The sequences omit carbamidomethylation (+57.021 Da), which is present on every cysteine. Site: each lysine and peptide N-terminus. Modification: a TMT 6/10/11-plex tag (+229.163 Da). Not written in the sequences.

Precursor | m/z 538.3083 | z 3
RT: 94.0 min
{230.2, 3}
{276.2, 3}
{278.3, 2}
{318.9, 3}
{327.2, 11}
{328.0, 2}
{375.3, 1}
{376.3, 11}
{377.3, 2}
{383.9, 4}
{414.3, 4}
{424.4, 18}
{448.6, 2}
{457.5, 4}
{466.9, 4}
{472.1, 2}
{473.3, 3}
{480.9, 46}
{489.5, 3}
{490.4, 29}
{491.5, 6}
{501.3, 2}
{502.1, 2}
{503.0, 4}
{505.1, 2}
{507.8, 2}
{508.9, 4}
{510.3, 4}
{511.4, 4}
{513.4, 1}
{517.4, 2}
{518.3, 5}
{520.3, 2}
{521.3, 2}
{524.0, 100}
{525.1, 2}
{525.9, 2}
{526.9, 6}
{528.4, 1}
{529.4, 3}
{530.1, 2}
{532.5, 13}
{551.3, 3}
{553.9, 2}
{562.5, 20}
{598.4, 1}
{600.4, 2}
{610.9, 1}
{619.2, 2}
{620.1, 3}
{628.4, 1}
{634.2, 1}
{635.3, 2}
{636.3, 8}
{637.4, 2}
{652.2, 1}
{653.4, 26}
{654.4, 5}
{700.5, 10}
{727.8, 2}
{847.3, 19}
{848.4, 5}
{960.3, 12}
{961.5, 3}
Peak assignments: 327.2 is y3++, 376.3 is y1+, 377.3 is y1+ isotope, 383.9 is y4++, 424.4 is b5++, 457.5 is y5++, 473.3 is y2-NH3+, 480.9 is b6++, 490.4 is y2+, 491.5 is y2+ isotope, 532.5 is parent-H2O+++, 562.5 is b7++, 636.3 is y3-NH3+, 637.4 is y3-NH3+ isotope, 653.4 is y3+, 654.4 is y3+ isotope, 700.5 is b4+, 847.3 is b5+, 848.4 is b5+ isotope, 960.3 is b6+, 961.5 is b6+ isotope
Sequence: NNLEFIYNK
Confidence in the match: near certain
Other possibilities: none
Elemental formula: C69[13C]8H119N15[15N]2O20
Monoisotopic mass: 1611.9026 Da
Explained intensity: 56%
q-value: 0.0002
Protein's organism: Homo sapiens

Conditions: Biological source: Homo sapiens. Recorded for this sample: run type: fraction series; material: hiPSC-derived pancreatic endocrine cells and adult pancreatic islets (mixed in TMT pool); extract: basic pH reversed-phase peptide fraction. Digestion was done with trypsin. Instrument: Orbitrap Fusion, CID. The fragment scans are low resolution (about ±0.5 m/z).